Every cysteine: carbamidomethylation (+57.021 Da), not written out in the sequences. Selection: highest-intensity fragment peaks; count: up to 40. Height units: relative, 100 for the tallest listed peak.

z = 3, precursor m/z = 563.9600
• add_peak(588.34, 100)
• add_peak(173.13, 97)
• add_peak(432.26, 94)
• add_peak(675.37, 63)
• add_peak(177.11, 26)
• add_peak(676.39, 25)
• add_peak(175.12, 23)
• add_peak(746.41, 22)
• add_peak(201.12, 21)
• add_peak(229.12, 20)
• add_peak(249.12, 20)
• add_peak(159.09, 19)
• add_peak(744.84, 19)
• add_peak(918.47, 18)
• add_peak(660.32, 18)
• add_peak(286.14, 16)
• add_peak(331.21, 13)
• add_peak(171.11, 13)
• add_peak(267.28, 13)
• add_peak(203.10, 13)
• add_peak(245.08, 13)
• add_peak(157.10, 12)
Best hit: TTLDEVLGDASGVTGVR - firm, 99%
Molecular formula: C70H120N20O28
Theoretical neutral mass: 1688.8581 Da
Precursor error: +0.0 ppm
Intensity explained: 79%
Cleavages seen: 8 of 16
Protein match: Thioredoxin reductase (trxB1, Q9I0M2)
Protein positions: 206-222
Termini: one end was not made by the enzyme
Labelled peaks: 175.12 [y(1)] | 331.21 [y(3)] | 432.26 [y(4)] | 588.34 [y(6)] | 675.37 [y(7)] | 746.41 [y(8)] | 918.47 [y(10)] | 203.10 [b(2)] | 157.10 [int GV] | 171.11 [int LG] | 173.13 [int VT-CO] | 201.12 [int VT] | 229.12 [int LD] | 245.08 [int DE] | 286.14 [int LGD]

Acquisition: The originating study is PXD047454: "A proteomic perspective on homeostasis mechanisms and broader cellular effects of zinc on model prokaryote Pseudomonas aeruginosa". Sample origin: Pseudomonas aeruginosa PAO1. The sample: material: cells; medium: M9 minimal medium; time: 16 h (mid-log phase). Proteins were proteolysed with trypsin. MS used: Q Exactive.